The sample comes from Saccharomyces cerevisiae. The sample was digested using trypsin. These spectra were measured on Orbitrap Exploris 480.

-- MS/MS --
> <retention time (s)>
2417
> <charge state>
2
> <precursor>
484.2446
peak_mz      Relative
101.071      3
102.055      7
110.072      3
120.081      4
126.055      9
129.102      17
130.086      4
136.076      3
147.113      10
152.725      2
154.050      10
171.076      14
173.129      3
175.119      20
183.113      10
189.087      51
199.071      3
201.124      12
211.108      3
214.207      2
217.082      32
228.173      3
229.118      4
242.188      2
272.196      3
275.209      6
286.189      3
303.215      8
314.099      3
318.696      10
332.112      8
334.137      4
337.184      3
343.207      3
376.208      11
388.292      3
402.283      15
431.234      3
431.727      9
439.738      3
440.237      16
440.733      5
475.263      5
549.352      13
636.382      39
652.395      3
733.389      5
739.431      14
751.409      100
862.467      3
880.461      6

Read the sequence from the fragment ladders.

The precursor is at m/z 484.2446, its charge is 2+, and its neutral mass is 966.475 Da.

For the y series, read from the C-terminus and start from water plus a proton (19.018):
y1 175.119: +156.101 = R
y2 303.215: +128.096 = K
y3 402.283: +99.068 = V
y4 549.352: +147.069 = F
y5 636.382: +87.030 = S
y6 751.409: +115.027 = D
y7 880.461: +129.052 = E
Delta mass, final y ion to intact peptide (MH+): 87.02 = S

b fragments, read from the N-terminus, starting with one proton (1.007):
b2 217.082: +216.075 = a gap consistent with D + T, or E + S
b3 332.112: +115.030 = D

The match is SEDSFVKR (calculated mass 966.477 Da).

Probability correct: 99%
Fragment matches: 751.409 (y6) | 189.087 (a2) | 636.382 (y5) | 217.082 (b2) | 175.119 (y1) | 402.283 (y3) | 549.352 (y4) | 376.208 (y6(2+)) | 318.696 (y5(2+)) | 431.727 (y7-18(2+)) | 303.215 (y2) | 332.112 (b3) | 102.055 (imm(E)) | 880.461 (y7) | 440.733 (y7(2+)) | 120.081 (imm(F)) | 199.071 (b2-18) | 314.099 (b3-18) | 228.173 (int VK) | 286.189 (y2-17)